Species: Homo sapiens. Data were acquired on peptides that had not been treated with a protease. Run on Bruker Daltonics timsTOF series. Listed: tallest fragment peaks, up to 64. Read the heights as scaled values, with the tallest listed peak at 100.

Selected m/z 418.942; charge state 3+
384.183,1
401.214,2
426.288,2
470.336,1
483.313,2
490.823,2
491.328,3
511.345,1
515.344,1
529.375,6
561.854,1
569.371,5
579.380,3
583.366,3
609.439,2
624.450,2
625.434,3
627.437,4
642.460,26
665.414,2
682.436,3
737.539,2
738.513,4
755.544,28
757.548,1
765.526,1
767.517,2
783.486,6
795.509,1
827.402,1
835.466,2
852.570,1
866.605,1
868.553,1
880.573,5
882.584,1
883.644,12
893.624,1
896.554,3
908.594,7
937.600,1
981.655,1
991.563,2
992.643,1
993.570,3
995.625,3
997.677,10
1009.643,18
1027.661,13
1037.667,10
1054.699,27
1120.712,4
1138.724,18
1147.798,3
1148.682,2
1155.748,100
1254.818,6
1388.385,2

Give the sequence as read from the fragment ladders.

The precursor ion (m/z 418.942, charge 3+) has a neutral mass of 1253.804 Da.

y ladder, starting at 19.018 for water plus a proton, read from the C-terminus:
y(n) 529.375: +510.357 = an open gap
y(n) 642.460: +113.085 = L/I
y(n) 755.544: +113.084 = L/I
y(n) 883.644: +128.100 = K
y(n) 997.677: +114.033 = N
y(n) 1054.699: +57.022 = G
y(n) 1155.748: +101.049 = T
Subtracting the last y ion from MH+: 99.06 = V

Result: VTGNKLL[510.357 Da], incomplete where a mass is shown. Mass does not tell L from I, so L stands for either.

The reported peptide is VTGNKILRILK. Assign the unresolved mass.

510.357: RILK, 510.364 by calculation
The peptide's calculated mass is 1253.818 Da.

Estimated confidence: 0.99
Fragment matches: 529.375 [y4], 642.460 [y5], 755.544 [y6], 883.644 [y7], 997.677 [y8], 1054.699 [y9], 1155.748 [y10], 995.625 [b9], 625.434 [y5-NH3], 738.513 [y6-NH3], 866.605 [y7-NH3], 1037.667 [y9-NH3], 1138.724 [y10-NH3], 569.371 [y10-H2O++], 1254.818 [precursor], 401.214 [internal TGNK]